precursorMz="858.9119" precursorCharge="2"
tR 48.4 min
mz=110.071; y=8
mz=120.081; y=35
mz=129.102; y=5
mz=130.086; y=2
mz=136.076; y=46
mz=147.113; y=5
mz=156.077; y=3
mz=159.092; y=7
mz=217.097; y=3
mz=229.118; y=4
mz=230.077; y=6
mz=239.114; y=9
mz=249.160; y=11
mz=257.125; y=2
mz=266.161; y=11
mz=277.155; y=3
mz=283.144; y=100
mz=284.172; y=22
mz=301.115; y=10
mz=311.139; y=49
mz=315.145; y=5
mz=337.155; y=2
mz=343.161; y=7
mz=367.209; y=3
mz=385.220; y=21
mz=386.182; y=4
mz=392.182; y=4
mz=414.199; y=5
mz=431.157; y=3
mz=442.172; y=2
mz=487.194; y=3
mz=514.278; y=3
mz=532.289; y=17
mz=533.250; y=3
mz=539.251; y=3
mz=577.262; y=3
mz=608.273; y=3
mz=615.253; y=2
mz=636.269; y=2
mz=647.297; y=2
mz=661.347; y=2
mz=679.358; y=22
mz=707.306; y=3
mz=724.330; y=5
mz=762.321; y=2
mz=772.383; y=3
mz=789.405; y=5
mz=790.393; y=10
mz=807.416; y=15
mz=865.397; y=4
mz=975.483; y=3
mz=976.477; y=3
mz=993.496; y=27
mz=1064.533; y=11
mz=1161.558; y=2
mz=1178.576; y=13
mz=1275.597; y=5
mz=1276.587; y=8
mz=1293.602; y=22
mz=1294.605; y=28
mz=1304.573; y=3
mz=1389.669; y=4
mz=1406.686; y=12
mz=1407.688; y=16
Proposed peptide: FYIDNAWQFFTHK (0.99)
Modifications: none; Calculated monoisotopic mass: 1715.8096 Da; Precursor error: -0.2 ppm; Explained intensity: 94%; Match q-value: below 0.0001; Precursor neutral mass: 1715.809 Da; Order not fixed by the main ion series: F1-Y2
Ion assignments:
110.071 → immonium H
120.081 → immonium F
129.102 → y1-H2O
130.086 → y1-NH3
136.076 → immonium Y
147.113 → y1
159.092 → immonium W
229.118 → internal ID
230.077 → internal DN
239.114 → internal TH
249.160 → internal YI-CO
266.161 → y2-H2O
277.155 → internal YI
283.144 → a2
284.172 → y2
301.115 → internal DNA
311.139 → b2
315.145 → internal WQ
343.161 → internal IDN
367.209 → y3-H2O
385.220 → y3
386.182 → internal AWQ
392.182 → internal YID
414.199 → internal IDNA
487.194 → internal DNAW
514.278 → y4-H2O
532.289 → y4
533.250 → internal AWQF
539.251 → b4
636.269 → b5-NH3
661.347 → y5-H2O
679.358 → y5
707.306 → b6-NH3
724.330 → b6
789.405 → y6-H2O
790.393 → y6-NH3
807.416 → y6
975.483 → y7-H2O
976.477 → y7-NH3
993.496 → y7
1064.533 → y8
1161.558 → y9-NH3
1178.576 → y9
1275.597 → y10-H2O
1276.587 → y10-NH3
1293.602 → y10
1294.605 → y10 M+1
1389.669 → y11-NH3
1406.686 → y11
1407.688 → y11 M+1

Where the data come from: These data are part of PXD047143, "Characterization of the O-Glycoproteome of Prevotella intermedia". Taxonomy: Prevotella intermedia ATCC 25611 = DSM 20706. The sample: strain: ATCC 25611. The digest was prepared with trypsin. The instrument in this experiment was Orbitrap Fusion Lumos.